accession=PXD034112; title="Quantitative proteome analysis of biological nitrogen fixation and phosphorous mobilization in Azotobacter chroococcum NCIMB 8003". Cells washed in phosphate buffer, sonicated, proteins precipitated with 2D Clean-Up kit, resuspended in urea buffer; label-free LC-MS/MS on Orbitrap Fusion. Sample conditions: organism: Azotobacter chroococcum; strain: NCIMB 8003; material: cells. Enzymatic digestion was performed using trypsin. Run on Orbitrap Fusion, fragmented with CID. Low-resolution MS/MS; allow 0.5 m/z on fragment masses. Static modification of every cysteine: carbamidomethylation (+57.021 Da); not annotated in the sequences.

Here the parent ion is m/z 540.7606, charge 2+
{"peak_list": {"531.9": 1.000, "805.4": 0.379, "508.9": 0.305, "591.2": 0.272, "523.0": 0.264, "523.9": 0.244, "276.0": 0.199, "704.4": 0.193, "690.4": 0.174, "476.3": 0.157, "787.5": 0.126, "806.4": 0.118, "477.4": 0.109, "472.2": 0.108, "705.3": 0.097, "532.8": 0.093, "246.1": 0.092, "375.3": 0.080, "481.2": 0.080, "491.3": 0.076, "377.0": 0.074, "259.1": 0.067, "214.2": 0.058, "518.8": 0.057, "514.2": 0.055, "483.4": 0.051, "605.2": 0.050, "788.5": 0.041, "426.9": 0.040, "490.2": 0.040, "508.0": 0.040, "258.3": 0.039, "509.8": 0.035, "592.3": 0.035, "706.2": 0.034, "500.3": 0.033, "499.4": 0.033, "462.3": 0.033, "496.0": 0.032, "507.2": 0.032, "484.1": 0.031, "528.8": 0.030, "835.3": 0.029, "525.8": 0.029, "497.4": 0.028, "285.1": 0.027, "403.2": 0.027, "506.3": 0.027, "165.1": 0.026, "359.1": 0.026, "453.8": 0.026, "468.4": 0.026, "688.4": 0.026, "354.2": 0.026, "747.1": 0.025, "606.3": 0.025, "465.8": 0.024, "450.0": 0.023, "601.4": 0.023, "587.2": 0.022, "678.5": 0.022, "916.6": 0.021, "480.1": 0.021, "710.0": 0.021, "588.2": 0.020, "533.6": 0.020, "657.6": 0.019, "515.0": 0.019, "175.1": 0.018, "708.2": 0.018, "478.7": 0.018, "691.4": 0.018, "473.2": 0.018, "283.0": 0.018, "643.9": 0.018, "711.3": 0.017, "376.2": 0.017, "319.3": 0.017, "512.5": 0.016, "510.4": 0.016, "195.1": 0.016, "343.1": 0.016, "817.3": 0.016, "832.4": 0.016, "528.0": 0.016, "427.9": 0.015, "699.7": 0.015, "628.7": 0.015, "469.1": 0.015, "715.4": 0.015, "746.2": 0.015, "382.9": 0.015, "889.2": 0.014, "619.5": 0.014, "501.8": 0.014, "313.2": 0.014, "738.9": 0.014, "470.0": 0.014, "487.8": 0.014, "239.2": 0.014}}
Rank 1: M(+15.99)QTLDTEAR [high, 99%]
Mods: oxidation on M1; Formula: C42H73N13O18S; Theoretical neutral mass: 1079.4917 Da; Precursor error: +13.8 ppm; Explained intensity: 50%; Observed mass: 1079.507 Da; Order not shown by the fragments: M1-Q2, A8-R9
Ions assigned:
- y2, 246.1
- b2-17, 259.1
- b2, 276.0
- b3-18, 359.1
- y3, 375.3
- y3+i, 376.2
- b3, 377.0
- b4-18, 472.2
- y4, 476.3
- b4, 490.2
- precursor-18(2+), 531.9
- b5-18, 587.2
- y5, 591.2
- y5+i, 592.3
- b5, 605.2
- b5+i, 606.3
- b6-18, 688.4
- y6, 704.4
- y6+i, 705.3
- y7, 805.4
- y7+i, 806.4
- b7, 835.3